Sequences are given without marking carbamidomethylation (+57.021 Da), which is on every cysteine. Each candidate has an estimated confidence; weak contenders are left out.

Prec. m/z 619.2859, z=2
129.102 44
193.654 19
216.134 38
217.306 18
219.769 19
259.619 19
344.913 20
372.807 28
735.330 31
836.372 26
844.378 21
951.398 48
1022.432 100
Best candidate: SKADTGSSNQDK [90%]
Mods: none; Chemical formula: C47H80N16O23; Calculated monoisotopic mass: 1236.5582 Da; Matched intensity: 66%; Backbone bonds with an ion: 4 of 11; Protein match: BRCA1-A complex subunit Abraxas 1 (ABRAXAS1, Q6UWZ7); Precursor neutral mass: 1236.557 Da; Residues the ladder does not order: S1-K2, G6-K12
Ion assignments:
ion	m/z
y1-H2O	129.102
b2	216.134
y7	735.330
y8	836.372
y9	951.398
y10	1022.432

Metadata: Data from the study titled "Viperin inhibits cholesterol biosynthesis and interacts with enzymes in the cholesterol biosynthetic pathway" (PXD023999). Organism of origin: Homo sapiens. Experimental condition: strain: HEK293T; material: cells; genotype: 3x-FLAG empty vector; treatment: anti-FLAG pull-down; extract: anti-FLAG immunoprecipitation. The protease here was trypsin. MS/MS on Orbitrap Fusion, fragmentation by HCD.